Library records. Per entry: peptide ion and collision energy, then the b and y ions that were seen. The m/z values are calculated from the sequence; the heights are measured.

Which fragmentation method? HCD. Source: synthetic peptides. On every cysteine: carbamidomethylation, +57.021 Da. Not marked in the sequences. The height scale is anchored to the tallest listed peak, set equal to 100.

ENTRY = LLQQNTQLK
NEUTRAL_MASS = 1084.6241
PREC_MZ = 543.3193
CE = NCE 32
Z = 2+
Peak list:
* m/z=147.113, abundance=33, assignment=y1
* m/z=227.175, abundance=63, assignment=b2
* m/z=260.197, abundance=30, assignment=y2
* m/z=302.177, abundance=1, assignment=y5 2+
* m/z=355.234, abundance=15, assignment=b3
* m/z=366.206, abundance=2, assignment=y6 2+
* m/z=388.255, abundance=19, assignment=y3
* m/z=430.235, abundance=25, assignment=y7 2+
* m/z=483.293, abundance=3, assignment=b4
* m/z=486.777, abundance=16, assignment=y8 2+
* m/z=489.303, abundance=32, assignment=y4
* m/z=597.336, abundance=1, assignment=b5
* m/z=603.346, abundance=57, assignment=y5
* m/z=698.383, abundance=2, assignment=b6
* m/z=731.405, abundance=77, assignment=y6
* m/z=826.442, abundance=4, assignment=b7
* m/z=859.463, abundance=100, assignment=y7
* m/z=939.526, abundance=1, assignment=b8
* m/z=972.547, abundance=19, assignment=y8
END

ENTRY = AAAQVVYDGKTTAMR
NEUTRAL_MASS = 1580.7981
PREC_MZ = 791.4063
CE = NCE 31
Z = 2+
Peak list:
* m/z=143.081, abundance=9, assignment=b2
* m/z=175.119, abundance=12, assignment=y1
* m/z=214.119, abundance=19, assignment=b3
* m/z=342.177, abundance=40, assignment=b4
* m/z=441.246, abundance=39, assignment=b5
* m/z=571.287, abundance=13, assignment=y10 2+
* m/z=684.851, abundance=12, assignment=y12 2+
* m/z=720.369, abundance=21, assignment=y13 2+
* m/z=764.408, abundance=32, assignment=y7
* m/z=879.435, abundance=41, assignment=y8
* m/z=1042.499, abundance=100, assignment=y9
* m/z=1141.567, abundance=83, assignment=y10
* m/z=1240.635, abundance=52, assignment=y11
END

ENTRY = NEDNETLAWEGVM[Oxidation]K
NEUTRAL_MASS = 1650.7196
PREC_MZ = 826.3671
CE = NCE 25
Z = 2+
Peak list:
* m/z=147.113, abundance=8, assignment=y1
* m/z=244.093, abundance=39, assignment=b2
* m/z=294.148, abundance=24, assignment=y2
* m/z=359.120, abundance=20, assignment=b3
* m/z=393.217, abundance=4, assignment=y3
* m/z=450.238, abundance=44, assignment=y4
* m/z=473.163, abundance=13, assignment=b4
* m/z=579.281, abundance=43, assignment=y5
* m/z=602.205, abundance=26, assignment=b5
* m/z=703.253, abundance=11, assignment=b6
* m/z=704.824, abundance=1, assignment=y12 2+
* m/z=765.360, abundance=76, assignment=y6
* m/z=769.346, abundance=3, assignment=y13 2+
* m/z=816.337, abundance=11, assignment=b7
* m/z=836.397, abundance=100, assignment=y7
* m/z=887.374, abundance=10, assignment=b8
* m/z=949.481, abundance=47, assignment=y8
* m/z=1050.529, abundance=61, assignment=y9
* m/z=1073.453, abundance=6, assignment=b9
* m/z=1179.571, abundance=21, assignment=y10
* m/z=1202.496, abundance=5, assignment=b10
* m/z=1259.517, abundance=2, assignment=b11
* m/z=1293.614, abundance=21, assignment=y11
* m/z=1358.586, abundance=3, assignment=b12
* m/z=1408.641, abundance=44, assignment=y12
* m/z=1505.621, abundance=2, assignment=b13
END

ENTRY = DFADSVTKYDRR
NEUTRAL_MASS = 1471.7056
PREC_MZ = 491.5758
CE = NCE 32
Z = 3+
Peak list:
* m/z=166.114, abundance=2, assignment=y2 2+
* m/z=175.119, abundance=9, assignment=y1
* m/z=263.103, abundance=15, assignment=b2
* m/z=305.159, abundance=1, assignment=y4 2+
* m/z=331.220, abundance=15, assignment=y2
* m/z=334.140, abundance=2, assignment=b3
* m/z=369.206, abundance=1, assignment=y5 2+
* m/z=419.730, abundance=5, assignment=y6 2+
* m/z=446.247, abundance=1, assignment=y3
* m/z=449.167, abundance=1, assignment=b4
* m/z=469.264, abundance=4, assignment=y7 2+
* m/z=512.780, abundance=44, assignment=y8 2+
* m/z=536.199, abundance=1, assignment=b5
* m/z=570.294, abundance=41, assignment=y9 2+
* m/z=605.812, abundance=100, assignment=y10 2+
* m/z=609.310, abundance=1, assignment=y4
* m/z=679.347, abundance=2, assignment=y11 2+
* m/z=737.405, abundance=1, assignment=y5
* m/z=838.453, abundance=1, assignment=y6
* m/z=1142.500, abundance=1, assignment=b10
END

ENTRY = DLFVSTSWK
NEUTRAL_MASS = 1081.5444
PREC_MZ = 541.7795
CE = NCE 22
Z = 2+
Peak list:
* m/z=147.113, abundance=2, assignment=y1
* m/z=229.118, abundance=81, assignment=b2
* m/z=333.192, abundance=3, assignment=y2
* m/z=354.190, abundance=1, assignment=y6 2+
* m/z=376.187, abundance=50, assignment=b3
* m/z=420.224, abundance=4, assignment=y3
* m/z=427.724, abundance=42, assignment=y7 2+
* m/z=475.255, abundance=12, assignment=b4
* m/z=484.266, abundance=2, assignment=y8 2+
* m/z=521.272, abundance=9, assignment=y4
* m/z=562.287, abundance=2, assignment=b5
* m/z=608.304, abundance=72, assignment=y5
* m/z=663.335, abundance=1, assignment=b6
* m/z=707.372, abundance=75, assignment=y6
* m/z=750.367, abundance=1, assignment=b7
* m/z=854.441, abundance=100, assignment=y7
* m/z=936.446, abundance=1, assignment=b8
* m/z=967.525, abundance=1, assignment=y8
END

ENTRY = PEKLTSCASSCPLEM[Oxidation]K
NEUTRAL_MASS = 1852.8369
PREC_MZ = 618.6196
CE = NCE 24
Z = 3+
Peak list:
* m/z=147.113, abundance=9, assignment=y1
* m/z=227.103, abundance=4, assignment=b2
* m/z=294.148, abundance=19, assignment=y2
* m/z=317.167, abundance=17, assignment=y5 2+
* m/z=355.198, abundance=4, assignment=b3
* m/z=397.183, abundance=10, assignment=y6 2+
* m/z=408.700, abundance=11, assignment=b7 2+
* m/z=423.191, abundance=8, assignment=y3
* m/z=440.699, abundance=11, assignment=y7 2+
* m/z=444.218, abundance=23, assignment=b8 2+
* m/z=468.282, abundance=3, assignment=b4
* m/z=484.215, abundance=9, assignment=y8 2+
* m/z=487.734, abundance=20, assignment=b9 2+
* m/z=531.250, abundance=11, assignment=b10 2+
* m/z=536.275, abundance=3, assignment=y4
* m/z=569.329, abundance=12, assignment=b5
* m/z=611.266, abundance=27, assignment=b11 2+
* m/z=633.328, abundance=100, assignment=y5
* m/z=780.855, abundance=10, assignment=b14 2+
* m/z=793.358, abundance=32, assignment=y6
* m/z=814.378, abundance=9, assignment=y14 2+
* m/z=816.392, abundance=9, assignment=b7
* m/z=854.373, abundance=3, assignment=b15 2+
* m/z=878.899, abundance=9, assignment=y15 2+
* m/z=880.390, abundance=40, assignment=y7
* m/z=887.429, abundance=11, assignment=b8
* m/z=967.422, abundance=41, assignment=y8
* m/z=974.461, abundance=14, assignment=b9
* m/z=1038.459, abundance=16, assignment=y9
* m/z=1061.493, abundance=5, assignment=b10
* m/z=1221.524, abundance=4, assignment=b11
END